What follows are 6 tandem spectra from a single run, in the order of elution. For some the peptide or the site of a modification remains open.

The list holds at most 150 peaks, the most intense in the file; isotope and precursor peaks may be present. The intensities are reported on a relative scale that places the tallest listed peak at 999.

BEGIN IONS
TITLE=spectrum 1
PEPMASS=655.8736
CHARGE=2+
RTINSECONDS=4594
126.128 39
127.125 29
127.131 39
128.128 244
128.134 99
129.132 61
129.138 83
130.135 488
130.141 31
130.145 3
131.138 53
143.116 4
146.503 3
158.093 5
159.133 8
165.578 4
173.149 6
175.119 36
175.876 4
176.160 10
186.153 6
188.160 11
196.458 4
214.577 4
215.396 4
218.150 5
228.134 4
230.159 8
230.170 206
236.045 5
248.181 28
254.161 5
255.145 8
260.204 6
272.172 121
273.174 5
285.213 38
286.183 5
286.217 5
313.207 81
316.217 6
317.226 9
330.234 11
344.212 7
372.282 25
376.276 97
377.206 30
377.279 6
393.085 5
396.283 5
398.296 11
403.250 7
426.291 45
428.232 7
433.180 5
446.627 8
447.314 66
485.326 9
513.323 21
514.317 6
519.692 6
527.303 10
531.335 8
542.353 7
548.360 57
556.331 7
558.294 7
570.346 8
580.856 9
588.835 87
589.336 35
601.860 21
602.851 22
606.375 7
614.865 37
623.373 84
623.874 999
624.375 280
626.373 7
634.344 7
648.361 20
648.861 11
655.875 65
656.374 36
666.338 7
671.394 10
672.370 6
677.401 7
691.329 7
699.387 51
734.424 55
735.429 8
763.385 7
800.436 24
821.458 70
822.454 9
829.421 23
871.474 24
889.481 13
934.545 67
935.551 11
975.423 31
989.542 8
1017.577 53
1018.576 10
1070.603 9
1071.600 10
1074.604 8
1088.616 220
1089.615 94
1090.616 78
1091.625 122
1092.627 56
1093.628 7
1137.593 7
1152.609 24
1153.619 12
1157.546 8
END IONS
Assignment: [TMT6plex]-M[Oxidation]LSGETAK[TMT6plex], probability 90%
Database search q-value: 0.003; Measured neutral mass: 1309.733 Da
Peak identities: 376.276 (y1), 447.314 (y2), 548.360 (y3), 677.401 (y4), 734.424 (y5), 821.458 (y6), 934.545 (y7), 377.206 (b1), 634.344 (b4), 763.385 (b5), 531.335 (y3-NH3), 426.291 (b2-CH4SO), 513.323 (b3-CH4SO), 570.346 (b4-CH4SO), 699.387 (b5-CH4SO), 800.436 (b6-CH4SO), 871.474 (b7-CH4SO), 623.874 (prec-CH4SO++), 655.875 (prec++), 230.170 (intact tag), 126.128 (reporter), 127.125 (reporter), 127.131 (reporter), 128.128 (reporter), 128.134 (reporter), 129.132 (reporter), 129.138 (reporter), 130.135 (reporter), 130.141 (reporter), 130.145 (reporter), 131.138 (reporter), 377.279 (y1 isotope), 624.375 (prec-CH4SO++ isotope), 656.374 (prec++ isotope), 735.429 (y5 isotope), 935.551 (y7 isotope)

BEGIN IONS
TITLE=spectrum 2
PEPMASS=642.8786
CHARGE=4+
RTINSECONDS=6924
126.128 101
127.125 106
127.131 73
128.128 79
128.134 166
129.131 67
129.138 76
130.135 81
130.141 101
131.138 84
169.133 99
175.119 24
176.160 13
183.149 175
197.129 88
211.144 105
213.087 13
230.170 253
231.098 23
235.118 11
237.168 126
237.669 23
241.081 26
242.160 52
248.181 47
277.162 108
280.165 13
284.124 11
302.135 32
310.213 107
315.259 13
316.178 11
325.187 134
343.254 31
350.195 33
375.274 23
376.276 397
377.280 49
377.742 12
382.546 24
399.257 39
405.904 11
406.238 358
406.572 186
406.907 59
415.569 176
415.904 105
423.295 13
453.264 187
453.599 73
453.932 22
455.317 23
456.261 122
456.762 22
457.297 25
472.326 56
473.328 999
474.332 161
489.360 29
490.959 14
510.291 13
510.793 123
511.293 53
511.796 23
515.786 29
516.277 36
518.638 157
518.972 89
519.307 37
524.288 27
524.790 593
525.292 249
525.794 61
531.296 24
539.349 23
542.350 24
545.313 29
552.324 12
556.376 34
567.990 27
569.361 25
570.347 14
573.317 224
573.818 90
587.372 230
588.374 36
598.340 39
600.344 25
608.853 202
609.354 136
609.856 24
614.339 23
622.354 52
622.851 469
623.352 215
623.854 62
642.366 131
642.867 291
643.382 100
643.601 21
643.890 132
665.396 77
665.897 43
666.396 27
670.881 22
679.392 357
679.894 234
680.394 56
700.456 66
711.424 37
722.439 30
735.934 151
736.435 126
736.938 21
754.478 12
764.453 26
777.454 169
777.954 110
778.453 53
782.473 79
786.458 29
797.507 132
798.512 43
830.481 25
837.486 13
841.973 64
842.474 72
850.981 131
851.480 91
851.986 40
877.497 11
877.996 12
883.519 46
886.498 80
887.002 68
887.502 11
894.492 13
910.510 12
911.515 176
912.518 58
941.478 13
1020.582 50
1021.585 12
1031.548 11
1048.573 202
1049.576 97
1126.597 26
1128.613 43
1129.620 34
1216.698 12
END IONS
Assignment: [TMT6plex]-RVAPEEHPVLLTEAPLNPK[TMT6plex], probability 99%
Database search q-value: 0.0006; Measured neutral mass: 2567.485 Da
Peak identities: 376.276 (y1), 473.328 (y2), 237.168 (y2++), 587.372 (y3), 700.456 (y4), 797.507 (y5), 399.257 (y5++), 556.376 (b3), 782.473 (b5), 911.515 (b6), 456.261 (b6++), 1048.573 (b7), 524.790 (b7++), 350.195 (b7+++), 573.317 (b8++), 382.546 (b8+++), 622.851 (b9++), 415.569 (b9+++), 679.392 (b10++), 453.264 (b10+++), 735.934 (b11++), 490.959 (b11+++), 786.458 (b12++), 850.981 (b13++), 886.498 (b14++), 455.317 (y2-H2O), 569.361 (y3-H2O), 570.347 (y3-NH3), 539.349 (b3-NH3), 894.492 (b6-NH3), 1031.548 (b7-NH3), 515.786 (b7-H2O++), 516.277 (b7-NH3++), 614.339 (b9-NH3++), 670.881 (b10-NH3++), 777.454 (b12-H2O++), 841.973 (b13-H2O++), 842.474 (b13-NH3++), 877.497 (b14-H2O++), 754.478 (a5), 883.519 (a6), 1020.582 (a7), 169.133 (int(PV-CO)), 183.149 (int(PL-CO)), 197.129 (int(PV)), 211.144 (int(PL)), 213.087 (int(TE-H2O)), 231.098 (int(TE)), 235.118 (int(HP)), 284.124 (int(TEA-H2O)), 302.135 (int(TEA)), 310.213 (int(PVL)), 325.187 (int(PLN)), 423.295 (int(PVLL)), 230.170 (intact tag), 126.128 (reporter), 127.125 (reporter), 127.131 (reporter), 128.128 (reporter), 128.134 (reporter), 129.131 (reporter), 129.138 (reporter), 130.135 (reporter), 130.141 (reporter), 131.138 (reporter), 237.669 (y2++ isotope), 377.280 (y1 isotope), 415.904 (b9+++ isotope), 453.599 (b10+++ isotope), 453.932 (b10+++ 2nd isotope), 456.762 (b6++ isotope), 474.332 (y2 isotope), 525.292 (b7++ isotope), 525.794 (b7++ 2nd isotope), 573.818 (b8++ isotope), 588.374 (y3 isotope), 623.352 (b9++ isotope), 623.854 (b9++ 2nd isotope), 679.894 (b10++ isotope), 680.394 (b10++ 2nd isotope), 736.435 (b11++ isotope), 736.938 (b11++ 2nd isotope), 777.954 (b12-H2O++ isotope), 778.453 (b12-H2O++ 2nd isotope), 798.512 (y5 isotope), 851.480 (b13++ isotope), 851.986 (b13++ 2nd isotope), 877.996 (b14-H2O++ isotope), 887.002 (b14++ isotope), 887.502 (b14++ 2nd isotope), 912.518 (b6 isotope), 1021.585 (a7 isotope), 1049.576 (b7 isotope)

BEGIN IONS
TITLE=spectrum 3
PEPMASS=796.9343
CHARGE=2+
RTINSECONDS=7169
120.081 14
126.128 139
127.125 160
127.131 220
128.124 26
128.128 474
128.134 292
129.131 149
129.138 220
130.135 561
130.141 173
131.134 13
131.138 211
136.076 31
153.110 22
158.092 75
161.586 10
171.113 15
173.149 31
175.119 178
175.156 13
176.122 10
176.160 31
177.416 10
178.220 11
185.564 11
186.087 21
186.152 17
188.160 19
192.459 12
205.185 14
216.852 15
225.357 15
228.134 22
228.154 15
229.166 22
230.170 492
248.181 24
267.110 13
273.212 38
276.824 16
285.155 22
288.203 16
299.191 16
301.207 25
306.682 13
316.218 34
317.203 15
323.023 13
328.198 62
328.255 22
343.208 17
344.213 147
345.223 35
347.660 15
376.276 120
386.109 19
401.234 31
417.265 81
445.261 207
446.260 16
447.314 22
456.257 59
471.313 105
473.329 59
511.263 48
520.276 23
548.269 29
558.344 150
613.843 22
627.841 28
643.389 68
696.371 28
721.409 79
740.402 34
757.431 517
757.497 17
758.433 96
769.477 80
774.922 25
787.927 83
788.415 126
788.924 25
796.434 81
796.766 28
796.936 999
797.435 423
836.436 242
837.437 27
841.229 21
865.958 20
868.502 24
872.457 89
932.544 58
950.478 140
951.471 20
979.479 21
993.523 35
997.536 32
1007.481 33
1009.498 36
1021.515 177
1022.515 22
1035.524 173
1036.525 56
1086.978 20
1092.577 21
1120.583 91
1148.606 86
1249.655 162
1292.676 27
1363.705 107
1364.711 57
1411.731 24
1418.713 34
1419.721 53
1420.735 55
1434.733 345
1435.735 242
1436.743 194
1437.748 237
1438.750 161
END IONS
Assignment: [TMT6plex]-NTIYDNAVQGLR, probability 99%
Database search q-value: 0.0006; Measured neutral mass: 1591.854 Da
Peak identities: 175.119 (y1), 288.203 (y2), 345.223 (y3), 643.389 (y6), 757.431 (y7), 872.457 (y8), 1035.524 (y9), 1148.606 (y10), 1249.655 (y11), 344.213 (b1), 445.261 (b2), 558.344 (b3), 721.409 (b4), 836.436 (b5), 950.478 (b6), 1021.515 (b7), 1120.583 (b8), 158.092 (y1-NH3), 328.198 (y3-NH3), 456.257 (y4-NH3), 740.402 (y7-NH3), 316.218 (a1), 417.265 (a2), 993.523 (a7), 787.927 (prec-H2O++), 788.415 (prec-NH3++), 796.936 (prec++), 171.113 (int(AV)), 186.087 (int(NA)), 228.134 (int(VQ)), 285.155 (int(NAV)), 136.076 (immonium Y), 230.170 (intact tag), 126.128 (reporter), 127.125 (reporter), 127.131 (reporter), 128.124 (reporter), 128.128 (reporter), 128.134 (reporter), 129.131 (reporter), 129.138 (reporter), 130.135 (reporter), 130.141 (reporter), 131.134 (reporter), 131.138 (reporter), 176.122 (y1 isotope), 446.260 (b2 isotope), 758.433 (y7 isotope), 797.435 (prec++ isotope), 837.437 (b5 isotope), 1022.515 (b7 isotope), 1036.525 (y9 isotope)

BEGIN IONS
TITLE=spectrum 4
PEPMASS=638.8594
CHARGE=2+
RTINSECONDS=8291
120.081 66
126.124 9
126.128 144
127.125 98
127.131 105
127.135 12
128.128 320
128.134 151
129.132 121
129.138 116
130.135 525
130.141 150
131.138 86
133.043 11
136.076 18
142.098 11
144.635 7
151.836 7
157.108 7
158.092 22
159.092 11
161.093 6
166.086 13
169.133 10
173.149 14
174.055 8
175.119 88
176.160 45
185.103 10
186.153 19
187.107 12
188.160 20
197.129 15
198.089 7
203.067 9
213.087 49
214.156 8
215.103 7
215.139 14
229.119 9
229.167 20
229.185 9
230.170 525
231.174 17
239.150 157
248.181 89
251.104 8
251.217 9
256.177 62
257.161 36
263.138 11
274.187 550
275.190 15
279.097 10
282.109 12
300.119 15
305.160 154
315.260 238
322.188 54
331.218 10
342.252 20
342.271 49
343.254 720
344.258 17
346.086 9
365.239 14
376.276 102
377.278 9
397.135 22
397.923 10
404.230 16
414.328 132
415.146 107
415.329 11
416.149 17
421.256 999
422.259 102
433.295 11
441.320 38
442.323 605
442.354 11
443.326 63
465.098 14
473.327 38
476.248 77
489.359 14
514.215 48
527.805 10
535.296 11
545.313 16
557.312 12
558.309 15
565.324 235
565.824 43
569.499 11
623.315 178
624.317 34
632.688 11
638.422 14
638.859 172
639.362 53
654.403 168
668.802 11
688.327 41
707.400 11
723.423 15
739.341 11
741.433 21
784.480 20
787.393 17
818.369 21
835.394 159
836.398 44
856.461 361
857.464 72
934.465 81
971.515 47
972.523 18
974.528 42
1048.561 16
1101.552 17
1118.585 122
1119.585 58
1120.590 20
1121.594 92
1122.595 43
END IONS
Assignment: [TMT6plex]-LVPDSDVRF, probability 99%
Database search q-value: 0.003; Measured neutral mass: 1275.704 Da
Peak identities: 166.086 (y1), 322.188 (y2), 421.256 (y3), 623.315 (y5), 835.394 (y7), 934.465 (y8), 343.254 (b1), 442.323 (b2), 654.403 (b4), 741.433 (b5), 856.461 (b6), 305.160 (y2-NH3), 404.230 (y3-NH3), 818.369 (y7-NH3), 723.423 (b5-H2O), 315.260 (a1), 414.328 (a2), 638.859 (prec++), 169.133 (int(VP-CO)), 187.107 (int(DV-CO)), 197.129 (int(VP)), 203.067 (int(DS)), 213.087 (int(PD)), 215.103 (int(DV)), 256.177 (int(VR)), 282.109 (int(PDS-H2O)), 300.119 (int(PDS)), 415.146 (int(PDSD)), 514.215 (int(PDSDV)), 120.081 (immonium F), 230.170 (intact tag), 126.124 (reporter), 126.128 (reporter), 127.125 (reporter), 127.131 (reporter), 127.135 (reporter), 128.128 (reporter), 128.134 (reporter), 129.132 (reporter), 129.138 (reporter), 130.135 (reporter), 130.141 (reporter), 131.138 (reporter), 231.174 (intact tag isotope), 344.258 (b1 isotope), 415.329 (a2 isotope), 416.149 (int(PDSD) isotope), 422.259 (y3 isotope), 443.326 (b2 isotope), 624.317 (y5 isotope), 639.362 (prec++ isotope), 836.398 (y7 isotope), 857.464 (b6 isotope)

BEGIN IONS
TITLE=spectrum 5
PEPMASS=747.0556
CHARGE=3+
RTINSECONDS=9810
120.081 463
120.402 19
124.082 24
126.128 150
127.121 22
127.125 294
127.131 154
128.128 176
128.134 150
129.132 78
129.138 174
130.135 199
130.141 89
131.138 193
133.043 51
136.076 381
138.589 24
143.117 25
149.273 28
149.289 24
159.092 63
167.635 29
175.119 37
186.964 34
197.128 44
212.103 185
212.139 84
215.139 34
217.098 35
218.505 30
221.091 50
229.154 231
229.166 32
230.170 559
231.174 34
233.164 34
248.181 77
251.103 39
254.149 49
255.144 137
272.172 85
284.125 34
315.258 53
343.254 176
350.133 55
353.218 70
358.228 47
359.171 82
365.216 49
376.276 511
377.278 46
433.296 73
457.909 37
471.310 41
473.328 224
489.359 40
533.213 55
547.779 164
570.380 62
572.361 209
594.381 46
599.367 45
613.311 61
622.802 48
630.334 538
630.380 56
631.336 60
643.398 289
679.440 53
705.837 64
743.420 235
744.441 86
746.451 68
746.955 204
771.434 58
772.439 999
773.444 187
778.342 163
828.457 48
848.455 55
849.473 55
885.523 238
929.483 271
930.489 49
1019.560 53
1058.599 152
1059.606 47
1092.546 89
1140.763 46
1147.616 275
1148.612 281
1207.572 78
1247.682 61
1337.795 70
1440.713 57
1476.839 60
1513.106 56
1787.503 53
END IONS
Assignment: [TMT6plex]-LTQAQ[Deamidated]IFDYGEIPNFPR, probability 99%
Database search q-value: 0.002; Measured neutral mass: 2238.145 Da
Peak identities: 175.119 (y1), 272.172 (y2), 630.334 (y5), 743.420 (y6), 929.483 (y8), 1092.546 (y9), 1207.572 (y10), 343.254 (b1), 572.361 (b3), 643.398 (b4), 772.439 (b5), 885.523 (b6), 1147.616 (b8), 255.144 (y2-NH3), 613.311 (y5-NH3), 315.258 (a1), 744.441 (a5), 212.103 (int(PN)), 221.091 (int(YG)), 350.133 (int(YGE)), 359.171 (int(PNF)), 120.081 (immonium F), 136.076 (immonium Y), 230.170 (intact tag), 126.128 (reporter), 127.121 (reporter), 127.125 (reporter), 127.131 (reporter), 128.128 (reporter), 128.134 (reporter), 129.132 (reporter), 129.138 (reporter), 130.135 (reporter), 130.141 (reporter), 131.138 (reporter), 231.174 (intact tag isotope), 631.336 (y5 isotope), 773.444 (b5 isotope), 930.489 (y8 isotope), 1148.612 (b8 isotope)

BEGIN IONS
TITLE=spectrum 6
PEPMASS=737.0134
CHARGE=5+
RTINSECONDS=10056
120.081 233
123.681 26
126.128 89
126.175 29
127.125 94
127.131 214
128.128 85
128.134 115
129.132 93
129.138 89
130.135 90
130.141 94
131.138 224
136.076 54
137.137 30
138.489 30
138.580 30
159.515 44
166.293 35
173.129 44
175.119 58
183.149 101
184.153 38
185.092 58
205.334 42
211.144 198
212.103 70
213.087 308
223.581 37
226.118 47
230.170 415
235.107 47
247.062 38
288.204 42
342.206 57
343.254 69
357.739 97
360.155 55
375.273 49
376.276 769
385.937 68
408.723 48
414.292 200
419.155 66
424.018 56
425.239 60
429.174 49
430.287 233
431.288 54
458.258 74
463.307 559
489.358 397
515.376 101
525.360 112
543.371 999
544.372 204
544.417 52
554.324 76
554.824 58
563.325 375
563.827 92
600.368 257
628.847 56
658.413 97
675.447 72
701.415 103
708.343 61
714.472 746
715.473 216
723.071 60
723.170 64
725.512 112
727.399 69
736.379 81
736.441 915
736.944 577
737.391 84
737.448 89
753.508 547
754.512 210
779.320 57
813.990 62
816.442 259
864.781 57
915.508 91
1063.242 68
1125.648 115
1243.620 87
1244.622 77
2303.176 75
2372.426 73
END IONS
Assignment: [TMT6plex]-ISLPLPNFSSLNLRETN[Deamidated]LDSLPLVDTHSK[TMT6plex] with an M+1 precursor, probability 30%; else [TMT6plex]-ISLPLPNFSSLN[Deamidated]LRETNLDSLPLVDTHSK[TMT6plex] with an M+1 precursor, probability 25%; else [TMT6plex]-ISLPLPN[Deamidated]FSSLNLRETNLDSLPLVDTHSK[TMT6plex] with an M+1 precursor, probability 20%; else [TMT6plex]-ISLPLPNFSSLNLRETNLDSLPLVDTHSK[TMT6plex] with an M+2 precursor, probability 15%
A deamidated peptide is hard to tell from a heavier isotope of the unmodified one.
Measured neutral mass: 3680.031 Da (M+1 peak)
Peak identities, taking the likeliest candidate: 376.276 (y1), 463.307 (y2), 600.368 (y3), 701.415 (y4), 816.442 (y5), 408.723 (y5++), 915.508 (y6), 458.258 (y6++), 1125.648 (y8), 563.325 (y8++), 343.254 (b1), 430.287 (b2), 543.371 (b3), 753.508 (b5), 342.206 (y4-H2O++), 554.324 (y8-H2O++), 525.360 (b3-H2O), 515.376 (a3), 725.512 (a5), 183.149 (int(LP-CO)), 211.144 (int(LP)), 212.103 (int(PN)), 235.107 (int(FS)), 425.239 (int(PLVD)), 120.081 (immonium F), 230.170 (intact tag), 126.128 (reporter), 127.125 (reporter), 127.131 (reporter), 128.128 (reporter), 128.134 (reporter), 129.132 (reporter), 129.138 (reporter), 130.135 (reporter), 130.141 (reporter), 131.138 (reporter), 431.288 (b2 isotope), 544.372 (b3 isotope), 554.824 (y8-H2O++ isotope), 563.827 (y8++ isotope), 754.512 (b5 isotope)

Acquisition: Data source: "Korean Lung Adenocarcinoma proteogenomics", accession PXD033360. Sample origin: Homo sapiens. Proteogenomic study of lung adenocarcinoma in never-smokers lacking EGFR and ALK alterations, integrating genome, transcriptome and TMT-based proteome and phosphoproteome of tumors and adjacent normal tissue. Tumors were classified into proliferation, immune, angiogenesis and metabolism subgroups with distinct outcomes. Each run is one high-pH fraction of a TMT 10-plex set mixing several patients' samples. Recorded for this sample: material: lung tissue; clinical group: never-smoker lung adenocarcinoma without EGFR or ALK alteration; extract: tryptic peptides, high-pH reversed-phase fraction, global proteome; fraction: 12. Proteins were cut into peptides with trypsin. Fragmentation was carried out by HCD, with Q Exactive as the instrument.